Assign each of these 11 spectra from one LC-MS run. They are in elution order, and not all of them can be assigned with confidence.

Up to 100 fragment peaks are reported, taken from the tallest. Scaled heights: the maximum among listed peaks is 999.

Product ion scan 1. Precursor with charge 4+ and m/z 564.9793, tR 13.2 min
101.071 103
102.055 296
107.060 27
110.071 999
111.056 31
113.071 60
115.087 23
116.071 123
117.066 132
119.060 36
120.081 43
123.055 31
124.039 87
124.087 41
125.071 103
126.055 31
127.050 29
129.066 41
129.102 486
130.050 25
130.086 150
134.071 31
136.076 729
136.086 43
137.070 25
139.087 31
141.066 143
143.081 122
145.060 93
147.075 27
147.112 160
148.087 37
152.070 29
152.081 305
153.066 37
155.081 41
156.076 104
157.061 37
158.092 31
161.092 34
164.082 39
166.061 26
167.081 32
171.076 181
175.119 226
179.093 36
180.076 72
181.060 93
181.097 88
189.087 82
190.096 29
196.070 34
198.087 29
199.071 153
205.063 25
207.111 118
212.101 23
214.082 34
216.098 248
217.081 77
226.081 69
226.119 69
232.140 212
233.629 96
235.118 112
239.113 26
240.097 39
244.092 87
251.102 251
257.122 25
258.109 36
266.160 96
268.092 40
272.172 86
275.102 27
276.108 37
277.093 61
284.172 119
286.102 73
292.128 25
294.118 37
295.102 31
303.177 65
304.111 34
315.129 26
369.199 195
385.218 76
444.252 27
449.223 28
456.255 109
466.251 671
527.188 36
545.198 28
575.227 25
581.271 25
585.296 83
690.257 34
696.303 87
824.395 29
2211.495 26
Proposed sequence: GSSTDYQESM(ox)DTDKDDPHGR
Reliability: high
Peaks accounted for: imm Q = 101.071, imm E = 102.055, imm H = 110.071, a2+ = 117.066, b2-H2O+ = 127.050, imm Y = 136.076, b2+ = 145.060, y1-NH3+ = 158.092, y1+ = 175.119, b3-H2O+ = 214.082, y2+ = 232.140, y4++ = 233.629, internal-STD-H2O = 286.102, internal-STD = 304.111, b4-H2O+ = 315.129, y3+ = 369.199, y4-NH3+ = 449.223, y4+ = 466.251, y5+ = 581.271, y6+ = 696.303, y7+ = 824.395

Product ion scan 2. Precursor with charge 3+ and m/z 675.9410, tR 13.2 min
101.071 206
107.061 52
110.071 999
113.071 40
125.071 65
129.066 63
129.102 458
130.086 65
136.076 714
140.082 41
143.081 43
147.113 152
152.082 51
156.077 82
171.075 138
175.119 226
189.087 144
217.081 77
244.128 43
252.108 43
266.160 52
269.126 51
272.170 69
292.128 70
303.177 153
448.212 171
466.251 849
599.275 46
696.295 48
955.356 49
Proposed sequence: no peptide assigned

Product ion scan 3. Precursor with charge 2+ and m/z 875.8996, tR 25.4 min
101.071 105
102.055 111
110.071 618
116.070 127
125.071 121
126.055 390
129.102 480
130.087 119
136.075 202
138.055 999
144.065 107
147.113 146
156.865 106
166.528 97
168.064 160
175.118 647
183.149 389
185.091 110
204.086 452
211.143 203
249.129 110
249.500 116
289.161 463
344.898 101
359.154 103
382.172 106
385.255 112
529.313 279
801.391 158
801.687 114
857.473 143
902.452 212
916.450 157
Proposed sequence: no reliable match

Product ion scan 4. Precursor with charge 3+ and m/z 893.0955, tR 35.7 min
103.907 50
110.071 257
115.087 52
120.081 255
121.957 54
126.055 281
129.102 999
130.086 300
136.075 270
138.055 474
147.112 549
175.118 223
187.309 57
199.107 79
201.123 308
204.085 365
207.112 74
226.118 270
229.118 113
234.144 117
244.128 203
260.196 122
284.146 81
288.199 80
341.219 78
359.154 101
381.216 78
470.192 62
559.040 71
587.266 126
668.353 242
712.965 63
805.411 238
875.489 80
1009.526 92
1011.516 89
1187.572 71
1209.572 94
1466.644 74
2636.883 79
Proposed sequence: unassigned

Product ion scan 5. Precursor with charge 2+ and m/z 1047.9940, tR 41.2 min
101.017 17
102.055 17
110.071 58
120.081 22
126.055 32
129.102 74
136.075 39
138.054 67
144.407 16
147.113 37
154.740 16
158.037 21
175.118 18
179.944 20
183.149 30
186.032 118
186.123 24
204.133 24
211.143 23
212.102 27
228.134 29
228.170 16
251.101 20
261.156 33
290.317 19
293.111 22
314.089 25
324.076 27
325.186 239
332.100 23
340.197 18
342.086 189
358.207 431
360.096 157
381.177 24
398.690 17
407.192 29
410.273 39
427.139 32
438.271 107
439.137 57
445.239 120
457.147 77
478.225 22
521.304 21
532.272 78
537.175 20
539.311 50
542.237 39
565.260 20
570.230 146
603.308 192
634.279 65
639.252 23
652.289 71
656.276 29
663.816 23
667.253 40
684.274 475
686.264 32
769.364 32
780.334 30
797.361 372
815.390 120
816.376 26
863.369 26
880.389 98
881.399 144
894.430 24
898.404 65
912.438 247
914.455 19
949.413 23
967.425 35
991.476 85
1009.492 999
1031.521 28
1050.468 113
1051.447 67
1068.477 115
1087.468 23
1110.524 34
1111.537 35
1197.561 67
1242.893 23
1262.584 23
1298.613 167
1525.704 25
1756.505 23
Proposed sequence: unassigned

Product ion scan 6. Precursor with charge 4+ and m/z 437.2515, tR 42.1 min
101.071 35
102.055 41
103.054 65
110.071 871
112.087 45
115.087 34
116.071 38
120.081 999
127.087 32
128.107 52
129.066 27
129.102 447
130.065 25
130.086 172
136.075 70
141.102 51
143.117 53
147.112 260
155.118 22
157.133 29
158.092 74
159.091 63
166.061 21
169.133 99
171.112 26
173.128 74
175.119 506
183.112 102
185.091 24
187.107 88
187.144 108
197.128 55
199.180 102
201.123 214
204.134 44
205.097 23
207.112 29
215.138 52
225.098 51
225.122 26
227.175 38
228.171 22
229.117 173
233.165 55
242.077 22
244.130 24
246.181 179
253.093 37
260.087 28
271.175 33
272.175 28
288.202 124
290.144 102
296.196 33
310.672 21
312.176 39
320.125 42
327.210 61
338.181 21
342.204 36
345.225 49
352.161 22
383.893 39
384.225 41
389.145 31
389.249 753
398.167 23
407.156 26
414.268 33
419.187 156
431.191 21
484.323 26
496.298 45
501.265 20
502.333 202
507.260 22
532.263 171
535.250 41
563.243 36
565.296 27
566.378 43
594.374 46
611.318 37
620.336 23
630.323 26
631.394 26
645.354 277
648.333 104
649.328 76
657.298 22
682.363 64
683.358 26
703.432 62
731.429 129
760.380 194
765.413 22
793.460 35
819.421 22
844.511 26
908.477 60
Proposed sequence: LGLRPGIHHSLFGDVK
Reliability: high
Peaks accounted for: imm H = 110.071, imm R-NH3 = 112.087, imm F = 120.081, y1-H2O+ = 129.102, y1-NH3+ = 130.086, a2+ = 143.117, y1+ = 147.112, b2+ = 171.112, y2-H2O+ = 228.171, y2+ = 246.181, internal-FGD = 320.125, internal-GLR = 327.210, internal-HSL = 338.181, b7-H2O++ = 345.225, y5+ = 565.296, a6+ = 566.378, b6+ = 594.374, y7+ = 765.413, b8+ = 844.511

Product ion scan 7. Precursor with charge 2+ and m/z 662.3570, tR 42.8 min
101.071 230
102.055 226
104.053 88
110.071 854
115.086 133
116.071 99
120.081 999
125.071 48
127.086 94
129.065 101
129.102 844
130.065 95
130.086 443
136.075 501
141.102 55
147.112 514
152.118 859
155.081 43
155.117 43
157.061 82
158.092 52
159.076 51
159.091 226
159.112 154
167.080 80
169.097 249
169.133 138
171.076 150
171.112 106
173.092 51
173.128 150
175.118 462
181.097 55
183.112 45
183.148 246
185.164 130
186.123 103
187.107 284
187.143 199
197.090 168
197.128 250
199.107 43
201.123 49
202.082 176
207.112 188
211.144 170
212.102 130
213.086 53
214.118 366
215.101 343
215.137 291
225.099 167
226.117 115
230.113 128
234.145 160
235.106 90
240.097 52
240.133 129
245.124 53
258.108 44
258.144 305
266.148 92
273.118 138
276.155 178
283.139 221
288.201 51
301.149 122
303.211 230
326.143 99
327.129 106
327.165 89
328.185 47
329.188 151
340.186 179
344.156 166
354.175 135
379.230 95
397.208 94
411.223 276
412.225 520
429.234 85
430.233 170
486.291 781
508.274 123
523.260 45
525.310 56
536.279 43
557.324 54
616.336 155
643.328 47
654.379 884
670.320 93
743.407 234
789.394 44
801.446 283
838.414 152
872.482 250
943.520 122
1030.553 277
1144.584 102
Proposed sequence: none found

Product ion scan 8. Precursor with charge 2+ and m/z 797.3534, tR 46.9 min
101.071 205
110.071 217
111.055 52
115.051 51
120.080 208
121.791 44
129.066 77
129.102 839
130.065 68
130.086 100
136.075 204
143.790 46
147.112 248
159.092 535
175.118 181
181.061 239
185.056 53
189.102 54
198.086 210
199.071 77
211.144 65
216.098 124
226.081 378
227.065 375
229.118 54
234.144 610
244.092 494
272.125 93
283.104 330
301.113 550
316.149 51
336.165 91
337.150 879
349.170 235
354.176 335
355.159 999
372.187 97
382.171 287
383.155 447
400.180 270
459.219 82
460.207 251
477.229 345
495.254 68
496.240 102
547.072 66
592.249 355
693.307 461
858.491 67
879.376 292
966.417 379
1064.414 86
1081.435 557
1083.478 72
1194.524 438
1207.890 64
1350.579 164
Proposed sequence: no reliable match

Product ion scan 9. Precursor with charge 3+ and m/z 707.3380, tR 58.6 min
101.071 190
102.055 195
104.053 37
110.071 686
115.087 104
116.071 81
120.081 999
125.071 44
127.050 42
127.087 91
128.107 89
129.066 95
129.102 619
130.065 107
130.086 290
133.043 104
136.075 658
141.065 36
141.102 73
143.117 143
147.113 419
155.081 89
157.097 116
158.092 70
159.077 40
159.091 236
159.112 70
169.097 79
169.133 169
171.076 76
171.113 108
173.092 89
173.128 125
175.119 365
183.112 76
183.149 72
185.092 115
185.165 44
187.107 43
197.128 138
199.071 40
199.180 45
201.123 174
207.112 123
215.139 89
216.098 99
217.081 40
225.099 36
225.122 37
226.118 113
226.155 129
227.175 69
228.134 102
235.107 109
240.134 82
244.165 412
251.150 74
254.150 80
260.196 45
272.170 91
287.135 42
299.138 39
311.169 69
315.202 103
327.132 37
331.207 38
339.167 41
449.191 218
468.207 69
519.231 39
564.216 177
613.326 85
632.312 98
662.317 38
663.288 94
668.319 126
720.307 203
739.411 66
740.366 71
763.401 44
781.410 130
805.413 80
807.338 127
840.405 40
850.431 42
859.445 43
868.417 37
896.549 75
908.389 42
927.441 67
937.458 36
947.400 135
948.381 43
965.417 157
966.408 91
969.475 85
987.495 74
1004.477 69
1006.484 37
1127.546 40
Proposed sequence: not identified

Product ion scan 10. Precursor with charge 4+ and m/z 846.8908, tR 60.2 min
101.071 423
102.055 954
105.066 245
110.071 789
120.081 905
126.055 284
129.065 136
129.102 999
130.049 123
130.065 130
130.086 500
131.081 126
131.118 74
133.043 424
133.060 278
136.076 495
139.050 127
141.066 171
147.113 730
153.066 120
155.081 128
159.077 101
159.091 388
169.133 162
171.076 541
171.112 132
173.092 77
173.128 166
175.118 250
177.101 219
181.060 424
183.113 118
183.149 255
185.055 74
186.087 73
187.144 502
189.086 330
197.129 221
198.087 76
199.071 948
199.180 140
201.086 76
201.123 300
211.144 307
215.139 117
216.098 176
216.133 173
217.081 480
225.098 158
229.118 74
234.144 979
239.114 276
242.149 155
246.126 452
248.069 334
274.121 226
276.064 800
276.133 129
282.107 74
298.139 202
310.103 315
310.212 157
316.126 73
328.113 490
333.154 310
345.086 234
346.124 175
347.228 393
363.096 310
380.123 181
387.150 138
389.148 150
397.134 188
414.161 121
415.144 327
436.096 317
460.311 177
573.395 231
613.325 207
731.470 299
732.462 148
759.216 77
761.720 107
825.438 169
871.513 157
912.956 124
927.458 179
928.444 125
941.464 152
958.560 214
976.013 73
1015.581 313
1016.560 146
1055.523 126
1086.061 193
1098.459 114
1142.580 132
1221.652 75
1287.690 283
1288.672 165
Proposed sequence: not identified

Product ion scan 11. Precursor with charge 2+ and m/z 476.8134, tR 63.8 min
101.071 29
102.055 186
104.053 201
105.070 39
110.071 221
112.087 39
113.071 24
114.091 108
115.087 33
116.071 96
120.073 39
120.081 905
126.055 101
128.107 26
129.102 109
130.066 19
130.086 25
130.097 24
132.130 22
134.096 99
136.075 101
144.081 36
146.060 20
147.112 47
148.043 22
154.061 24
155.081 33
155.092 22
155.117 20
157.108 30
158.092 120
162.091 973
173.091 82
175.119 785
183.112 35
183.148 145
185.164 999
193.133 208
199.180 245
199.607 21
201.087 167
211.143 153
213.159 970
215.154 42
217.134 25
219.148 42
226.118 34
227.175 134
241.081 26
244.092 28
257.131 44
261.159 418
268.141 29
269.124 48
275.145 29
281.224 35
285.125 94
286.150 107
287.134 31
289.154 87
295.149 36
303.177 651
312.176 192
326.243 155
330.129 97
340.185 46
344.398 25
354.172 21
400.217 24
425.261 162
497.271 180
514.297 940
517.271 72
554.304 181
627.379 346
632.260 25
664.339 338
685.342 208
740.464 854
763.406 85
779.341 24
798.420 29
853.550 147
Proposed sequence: VLLLPLER
Reliability: high
Peaks accounted for: imm E = 102.055, imm R-NH3 = 112.087, y1-H2O+ = 157.108, y1-NH3+ = 158.092, y1+ = 175.119, internal-LP-CO = 183.148, a2+ = 185.164, internal-LL-CO = 199.180, internal-LP = 211.143, b2+ = 213.159, internal-LL = 227.175, y2-H2O+ = 286.150, y2-NH3+ = 287.134, b3+ = 326.243, internal-PLE = 340.185, y3-NH3+ = 400.217, y4-NH3+ = 497.271, y4+ = 514.297, y5+ = 627.379, y6+ = 740.464, y7+ = 853.550

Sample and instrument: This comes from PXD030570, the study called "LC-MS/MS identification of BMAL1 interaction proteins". Species sampled: Homo sapiens. The study examines how the circadian clock protein BMAL1 protects primate mesenchymal progenitor cells from aging by stabilizing heterochromatin and silencing LINE1. This dataset identifies BMAL1-interacting proteins by pull-down with BMAL1 as bait compared with a luciferase (Luc) control, followed by LC-MS/MS. Proteins were digested with trypsin. The spectra come from Q Exactive, and fragmentation was by HCD.